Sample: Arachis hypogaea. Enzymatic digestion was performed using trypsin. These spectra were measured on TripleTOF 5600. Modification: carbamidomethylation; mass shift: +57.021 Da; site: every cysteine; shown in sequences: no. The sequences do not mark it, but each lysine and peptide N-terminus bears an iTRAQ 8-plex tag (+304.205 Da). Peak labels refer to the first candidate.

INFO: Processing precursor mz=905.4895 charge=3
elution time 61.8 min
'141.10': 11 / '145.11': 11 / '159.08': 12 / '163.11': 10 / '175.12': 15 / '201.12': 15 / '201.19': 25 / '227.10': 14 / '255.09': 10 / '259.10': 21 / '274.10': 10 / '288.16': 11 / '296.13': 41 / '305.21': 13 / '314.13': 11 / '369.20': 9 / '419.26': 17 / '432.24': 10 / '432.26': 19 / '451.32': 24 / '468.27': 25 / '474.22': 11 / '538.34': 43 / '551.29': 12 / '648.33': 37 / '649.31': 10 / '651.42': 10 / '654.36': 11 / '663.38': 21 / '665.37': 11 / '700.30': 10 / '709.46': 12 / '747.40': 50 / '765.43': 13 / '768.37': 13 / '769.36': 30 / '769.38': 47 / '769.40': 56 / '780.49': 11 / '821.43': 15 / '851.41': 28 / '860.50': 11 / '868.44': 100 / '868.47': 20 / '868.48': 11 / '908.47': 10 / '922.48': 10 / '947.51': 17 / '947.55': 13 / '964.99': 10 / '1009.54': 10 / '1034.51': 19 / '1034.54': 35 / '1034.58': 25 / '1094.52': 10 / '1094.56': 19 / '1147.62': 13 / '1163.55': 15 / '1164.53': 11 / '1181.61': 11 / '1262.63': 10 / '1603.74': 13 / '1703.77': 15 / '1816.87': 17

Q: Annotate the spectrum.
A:
| m/z | ion |
|---|---|
| 868.44 | b4 |
| 747.40 | y7 |
| 769.38 | b3 |
| 648.33 | y6 |
| 1034.54 | y10 |
| 468.27 | b1 |
| 432.26 | y4 |
| 1094.56 | b6 |
| 947.51 | y9 |
| 175.12 | y1 |
| 1163.55 | b7-18 |
| 305.21 | intact tag |
| 1147.62 | y11 |
| 314.13 | internal-PES |
| 654.36 | b2 |
| 860.50 | y8 |
| 274.10 | internal-SAD |
| 964.99 | y19-17(2+) |

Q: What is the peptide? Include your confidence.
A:
1) YWDVPESISADLSSLVSESGIR | almost certain

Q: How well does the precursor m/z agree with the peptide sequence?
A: Calculation gives m/z 905.4657, hence an error of +26.3 ppm.

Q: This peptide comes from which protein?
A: Protein TRIGALACTOSYLDIACYLGLYCEROL 4 (Ahy_B09g095966, A0A444XHJ4), residues 196 to 217; the same sequence is also encoded elsewhere (other genes: 1).